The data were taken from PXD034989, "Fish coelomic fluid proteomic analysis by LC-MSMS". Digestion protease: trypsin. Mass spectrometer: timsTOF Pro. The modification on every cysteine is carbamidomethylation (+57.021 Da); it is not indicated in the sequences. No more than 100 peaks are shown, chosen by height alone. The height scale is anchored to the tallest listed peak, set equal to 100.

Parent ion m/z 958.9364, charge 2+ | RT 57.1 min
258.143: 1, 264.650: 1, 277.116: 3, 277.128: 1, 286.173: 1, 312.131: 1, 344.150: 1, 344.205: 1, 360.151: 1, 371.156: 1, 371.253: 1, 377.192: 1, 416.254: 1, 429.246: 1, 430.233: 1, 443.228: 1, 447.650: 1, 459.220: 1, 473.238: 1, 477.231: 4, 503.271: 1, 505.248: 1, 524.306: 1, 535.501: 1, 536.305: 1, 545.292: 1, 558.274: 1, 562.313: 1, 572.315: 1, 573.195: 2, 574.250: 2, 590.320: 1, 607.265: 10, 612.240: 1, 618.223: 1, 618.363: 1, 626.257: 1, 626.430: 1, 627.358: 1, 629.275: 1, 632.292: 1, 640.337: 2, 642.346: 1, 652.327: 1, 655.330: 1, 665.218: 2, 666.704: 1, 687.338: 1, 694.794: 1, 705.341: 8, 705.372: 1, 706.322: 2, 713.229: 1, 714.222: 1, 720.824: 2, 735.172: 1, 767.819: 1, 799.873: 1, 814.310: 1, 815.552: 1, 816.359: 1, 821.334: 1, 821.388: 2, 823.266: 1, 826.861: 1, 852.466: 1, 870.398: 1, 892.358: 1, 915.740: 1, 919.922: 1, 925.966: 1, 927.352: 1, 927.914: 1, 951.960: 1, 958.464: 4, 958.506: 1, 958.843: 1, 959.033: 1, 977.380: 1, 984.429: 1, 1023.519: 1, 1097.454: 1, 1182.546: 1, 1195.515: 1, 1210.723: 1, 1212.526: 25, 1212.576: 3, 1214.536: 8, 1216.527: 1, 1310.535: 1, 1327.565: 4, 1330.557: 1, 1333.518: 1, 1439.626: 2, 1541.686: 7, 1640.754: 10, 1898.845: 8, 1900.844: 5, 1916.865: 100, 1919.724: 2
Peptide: FEVTLDPMNDDHEVQK 90%
PTMs: none
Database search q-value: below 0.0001
Order taken from the database: F1-E2, P7-M8, E13-K16
Peak annotations: 1916.865 (precursor), 1212.526 (y10), 1640.754 (y14), 705.341 (b6), 1541.686 (y13), 477.231 (b4), 1327.565 (y11), 277.116 (b2), 720.824 (y12++), 573.195 (internal PMNDD), 640.337 (y5), 459.220 (b4-H2O), 590.320 (b5), 503.271 (y4), 1097.454 (y9-H2O), 572.315 (b5-H2O), 984.429 (y8), 687.338 (b6-H2O), 258.143 (y2-NH3), 1310.535 (y11-NH3), 870.398 (y7), 1195.515 (y10-NH3)